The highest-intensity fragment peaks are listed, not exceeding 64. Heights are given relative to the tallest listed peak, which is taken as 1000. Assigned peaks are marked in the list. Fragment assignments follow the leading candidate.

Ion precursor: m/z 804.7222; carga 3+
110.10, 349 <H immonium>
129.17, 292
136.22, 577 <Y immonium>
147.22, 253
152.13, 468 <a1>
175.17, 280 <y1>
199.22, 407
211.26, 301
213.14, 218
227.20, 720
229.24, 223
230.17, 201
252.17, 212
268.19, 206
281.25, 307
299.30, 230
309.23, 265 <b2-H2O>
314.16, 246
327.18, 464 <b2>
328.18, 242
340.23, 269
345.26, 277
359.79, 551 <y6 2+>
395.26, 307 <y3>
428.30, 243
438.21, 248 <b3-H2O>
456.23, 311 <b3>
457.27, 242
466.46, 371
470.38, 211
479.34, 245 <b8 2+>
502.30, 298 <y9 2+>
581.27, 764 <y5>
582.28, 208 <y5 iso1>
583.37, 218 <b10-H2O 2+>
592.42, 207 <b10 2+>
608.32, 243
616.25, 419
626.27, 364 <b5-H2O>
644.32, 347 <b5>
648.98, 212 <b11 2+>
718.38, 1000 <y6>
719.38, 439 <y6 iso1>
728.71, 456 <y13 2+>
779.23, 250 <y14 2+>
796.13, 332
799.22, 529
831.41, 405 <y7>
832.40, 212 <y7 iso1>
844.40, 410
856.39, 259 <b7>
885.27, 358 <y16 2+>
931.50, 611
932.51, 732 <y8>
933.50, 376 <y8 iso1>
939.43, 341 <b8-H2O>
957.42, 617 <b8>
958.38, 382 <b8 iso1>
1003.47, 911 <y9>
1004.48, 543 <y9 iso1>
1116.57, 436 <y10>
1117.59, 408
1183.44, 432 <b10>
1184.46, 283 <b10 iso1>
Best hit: [+42.0106]-HFESTPDTPEIIATIHGEGYR
Estimated confidence: 0.70
Alternatives: none
Observed mass: 2411.145 Da

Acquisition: Digestion: trypsin. For these measurements the instrument was Orbitrap Fusion Lumos. Fragment masses are of low resolution, good to about 0.5 m/z.